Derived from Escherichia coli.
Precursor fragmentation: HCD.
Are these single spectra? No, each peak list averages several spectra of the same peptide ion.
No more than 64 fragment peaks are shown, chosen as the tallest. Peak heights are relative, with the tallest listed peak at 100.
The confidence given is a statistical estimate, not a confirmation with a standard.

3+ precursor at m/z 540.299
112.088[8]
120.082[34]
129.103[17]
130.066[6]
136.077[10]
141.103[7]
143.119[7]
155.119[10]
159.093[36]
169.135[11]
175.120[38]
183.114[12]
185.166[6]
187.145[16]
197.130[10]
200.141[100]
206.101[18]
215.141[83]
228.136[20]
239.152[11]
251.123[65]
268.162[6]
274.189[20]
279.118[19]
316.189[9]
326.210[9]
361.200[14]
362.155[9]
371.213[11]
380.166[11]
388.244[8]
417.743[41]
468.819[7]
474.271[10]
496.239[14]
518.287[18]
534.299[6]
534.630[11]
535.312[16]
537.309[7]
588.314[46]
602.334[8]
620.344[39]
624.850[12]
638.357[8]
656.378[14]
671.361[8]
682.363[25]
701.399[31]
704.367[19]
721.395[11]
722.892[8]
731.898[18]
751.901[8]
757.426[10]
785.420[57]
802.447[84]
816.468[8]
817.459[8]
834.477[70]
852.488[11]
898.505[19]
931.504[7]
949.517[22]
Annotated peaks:
112.088: imm R-NH3
120.082: b2-NH3++
159.093: imm W
175.120: y1
239.152: b2-NH3
268.162: y4++
361.200: y5++
388.244: y3
417.743: y6++
518.287: y4-NH3
534.299: p-H2O+++
534.630: p-NH3+++
535.312: y4
624.850: y10++
656.378: b6
682.363: y11++
704.367: y5-NH3
721.395: y5
722.892: b12++
751.901: y12-NH3++
757.426: a7
785.420: b7
817.459: y6-NH3
834.477: y6
898.505: b8
Candidate sequences:
1. VRDLTAEIWFGRR: 99%
PTMs: none | Elemental formula: C73H115N23O19 | Share of listed intensity explained: 39% | Bond coverage: 8 of 12 | From protein: Xaa-Pro aminopeptidase (pepP, P15034) | Residues: 81-93 | Protein's organism: Escherichia coli